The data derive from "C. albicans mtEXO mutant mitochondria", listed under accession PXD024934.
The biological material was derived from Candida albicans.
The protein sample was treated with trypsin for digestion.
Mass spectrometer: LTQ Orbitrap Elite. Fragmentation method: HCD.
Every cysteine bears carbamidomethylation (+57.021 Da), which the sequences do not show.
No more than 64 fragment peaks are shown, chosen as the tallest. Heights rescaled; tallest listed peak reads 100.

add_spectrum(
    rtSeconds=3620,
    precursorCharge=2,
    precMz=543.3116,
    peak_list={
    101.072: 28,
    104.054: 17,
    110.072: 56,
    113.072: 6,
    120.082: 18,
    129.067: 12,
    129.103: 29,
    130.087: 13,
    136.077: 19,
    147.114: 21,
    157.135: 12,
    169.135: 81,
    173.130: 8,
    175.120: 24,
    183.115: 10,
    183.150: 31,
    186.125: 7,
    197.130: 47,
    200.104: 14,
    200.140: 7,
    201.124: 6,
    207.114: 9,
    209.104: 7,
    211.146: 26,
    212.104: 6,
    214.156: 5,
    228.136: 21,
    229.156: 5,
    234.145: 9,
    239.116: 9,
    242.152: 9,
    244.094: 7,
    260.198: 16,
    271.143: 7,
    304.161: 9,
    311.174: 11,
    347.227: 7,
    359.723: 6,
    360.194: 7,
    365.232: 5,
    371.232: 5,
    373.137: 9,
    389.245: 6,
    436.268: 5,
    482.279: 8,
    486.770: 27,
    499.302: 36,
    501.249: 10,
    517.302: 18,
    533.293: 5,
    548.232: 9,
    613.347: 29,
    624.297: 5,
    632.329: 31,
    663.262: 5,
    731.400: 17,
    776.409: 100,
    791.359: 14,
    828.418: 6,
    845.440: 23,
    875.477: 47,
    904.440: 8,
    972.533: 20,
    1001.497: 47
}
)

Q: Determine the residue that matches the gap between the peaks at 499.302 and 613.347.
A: The spacing comes out at 114.045. That corresponds to asparagine (N), residue mass 114.043.

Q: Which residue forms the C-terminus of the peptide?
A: R, that is, arginine.

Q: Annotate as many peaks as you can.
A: y1 +R at 175.120; y4 +PNI at 499.302; y5 +N at 613.347; y6 +Y at 776.409; y7 +V at 875.477; y8 +P at 972.533; y8²⁺ at 486.770; b2 +IP at 211.146; y4-NH3 at 482.279; a2 at 183.150; int(PVY) at 360.194; imm. Y at 136.077

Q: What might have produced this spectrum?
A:
#1 IPVYNPNIR, 99%
Probable second peptide in the scan: GALNVDGAELK [z=2] - b2 at 129.067; y1 at 147.114; b3 at 242.152; y2 at 260.198; y3 at 389.245; y5 at 517.302; y6 at 632.329; y7 at 731.400; y8 at 845.440